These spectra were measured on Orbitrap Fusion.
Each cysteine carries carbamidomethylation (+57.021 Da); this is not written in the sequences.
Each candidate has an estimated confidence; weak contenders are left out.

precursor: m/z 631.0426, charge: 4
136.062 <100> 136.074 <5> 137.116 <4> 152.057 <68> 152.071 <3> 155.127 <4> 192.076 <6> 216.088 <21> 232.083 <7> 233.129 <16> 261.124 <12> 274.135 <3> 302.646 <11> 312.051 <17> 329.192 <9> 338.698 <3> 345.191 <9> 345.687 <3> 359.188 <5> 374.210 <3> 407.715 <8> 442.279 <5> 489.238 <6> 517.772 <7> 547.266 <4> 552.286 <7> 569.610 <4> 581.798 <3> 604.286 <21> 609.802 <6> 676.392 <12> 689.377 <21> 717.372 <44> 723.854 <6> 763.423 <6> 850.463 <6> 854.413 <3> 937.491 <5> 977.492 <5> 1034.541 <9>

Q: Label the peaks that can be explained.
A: y(1) 155.127, y(3) 329.192, y(4) 442.279, y(6) 676.392, y(6)^2 338.698, y(7) 763.423, y(8) 850.463, y(9) 937.491, y(10) 1034.541, y(10)^2 517.772, b(4) 547.266, b(4)^2 274.135, b(5) 604.286, b(5)^2 302.646, b(6) 717.372, b(6)^2 359.188, b(7)^2 407.715, b(8) 977.492, y(1)-18 137.116, y(11)-98^2 552.286, y(12)-98^2 609.802, y(14)-98^2 723.854, a(6) 689.377, internal-LPY 374.210, internal-PYID 489.238, Y immonium 136.074

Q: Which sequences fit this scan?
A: R(+10)HQDGLPYIDDS(ph)PSSSPHLSSK(+8) (99%)

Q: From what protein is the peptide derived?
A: Breakpoint cluster region protein (BCR, P11274), residues 448 to 469.

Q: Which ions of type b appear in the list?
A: b4, b5, b6, b7 and b8.